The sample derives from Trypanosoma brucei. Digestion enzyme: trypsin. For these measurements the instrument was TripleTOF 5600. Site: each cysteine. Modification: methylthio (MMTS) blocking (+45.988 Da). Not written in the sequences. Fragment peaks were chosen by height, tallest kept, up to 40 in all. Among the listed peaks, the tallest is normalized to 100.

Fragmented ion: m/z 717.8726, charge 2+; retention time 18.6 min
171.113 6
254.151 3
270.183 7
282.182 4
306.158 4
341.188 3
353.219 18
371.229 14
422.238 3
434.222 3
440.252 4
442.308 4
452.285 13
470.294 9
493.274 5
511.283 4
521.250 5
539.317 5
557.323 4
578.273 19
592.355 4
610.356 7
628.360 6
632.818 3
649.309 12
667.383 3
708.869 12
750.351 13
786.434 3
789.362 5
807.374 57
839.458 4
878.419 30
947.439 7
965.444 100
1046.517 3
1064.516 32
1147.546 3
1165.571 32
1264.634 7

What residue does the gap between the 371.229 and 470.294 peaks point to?
The separation is 99.065, consistent with valine (V) at residue mass 99.068.

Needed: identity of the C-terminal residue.
Arginine, i.e. R.

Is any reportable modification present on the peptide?
None to report.

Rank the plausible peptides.
VAVTVSAGTAGSQMR (confidence 99%)

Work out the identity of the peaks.
306.158 -> y2+; 434.222 -> y3+; 521.250 -> y4+; 578.273 -> y5+; 649.309 -> y6+; 750.351 -> y7+; 807.374 -> y8+; 878.419 -> y9+; 965.444 -> y10+; 1064.516 -> y11+; 1165.571 -> y12+; 1264.634 -> y13+; 632.818 -> y13++; 171.113 -> b2+; 270.183 -> b3+; 371.229 -> b4+; 470.294 -> b5+; 557.323 -> b6+; 628.360 -> b7+; 786.434 -> b9+; 789.362 -> y8-H2O+; 947.439 -> y10-H2O+; 1046.517 -> y11-H2O+; 1147.546 -> y12-H2O+; 353.219 -> b4-H2O+; 452.285 -> b5-H2O+; 539.317 -> b6-H2O+; 610.356 -> b7-H2O+; 667.383 -> b8-H2O+; 839.458 -> b10-H2O+; 442.308 -> a5+; 708.869 -> p-H2O++

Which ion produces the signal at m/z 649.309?
The peak at m/z 649.309 is the ion y6+, which here means the last 6 residues (AGSQMR), charge 1+.

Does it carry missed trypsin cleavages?
No, none.

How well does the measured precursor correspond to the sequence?
Calculation gives m/z 717.8721, hence an error of +0.7 ppm.

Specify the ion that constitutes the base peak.
The peak at m/z 965.444 is the ion y10+, which here means the last 10 residues (SAGTAGSQMR), charge 1+.